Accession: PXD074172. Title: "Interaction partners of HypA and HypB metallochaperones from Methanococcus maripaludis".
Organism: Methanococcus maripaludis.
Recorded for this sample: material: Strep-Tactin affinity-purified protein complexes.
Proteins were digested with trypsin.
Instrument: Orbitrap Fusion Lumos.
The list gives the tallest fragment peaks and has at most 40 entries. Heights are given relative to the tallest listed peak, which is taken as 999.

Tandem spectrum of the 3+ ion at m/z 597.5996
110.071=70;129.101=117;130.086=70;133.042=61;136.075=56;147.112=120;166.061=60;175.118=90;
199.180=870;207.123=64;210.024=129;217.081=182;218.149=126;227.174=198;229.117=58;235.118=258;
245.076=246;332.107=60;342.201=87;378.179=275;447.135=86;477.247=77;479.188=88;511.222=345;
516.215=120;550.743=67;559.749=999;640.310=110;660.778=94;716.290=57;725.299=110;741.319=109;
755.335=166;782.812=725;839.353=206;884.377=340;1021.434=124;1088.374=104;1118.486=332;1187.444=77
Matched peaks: 110.071 is immonium H; 129.101 is y1-H2O; 130.086 is y1-NH3; 133.042 is immonium C(cam); 136.075 is immonium Y; 147.112 is y1; 199.180 is a2; 207.123 is int PH-CO; 217.081 is int ES; 218.149 is y2; 227.174 is b2; 229.117 is int LD; 235.118 is int PH; 245.076 is int DE; 332.107 is int DES; 342.201 is b3; 378.179 is y3; 447.135 is int DESD; 477.247 is y4; 479.188 is int DPHE; 511.222 is y8^2+; 550.743 is y9-H2O^2+; 559.749 is y9^2+; 640.310 is y5; 660.778 is y11^2+; 716.290 is y12-H2O^2+; 725.299 is y12^2+; 741.319 is int PHEDYV; 755.335 is y6; 782.812 is y13^2+; 839.353 is y14^2+; 884.377 is y7; 1021.434 is y8; 1118.486 is y9
Rank 1: LLDESDPHEDYVC(cam)AK 99%
Theoretical neutral mass: 1789.7829 Da | Explained intensity: 92% | Cleavages seen: 13 of 14 | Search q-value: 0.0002 | Neutral mass: 1789.777 Da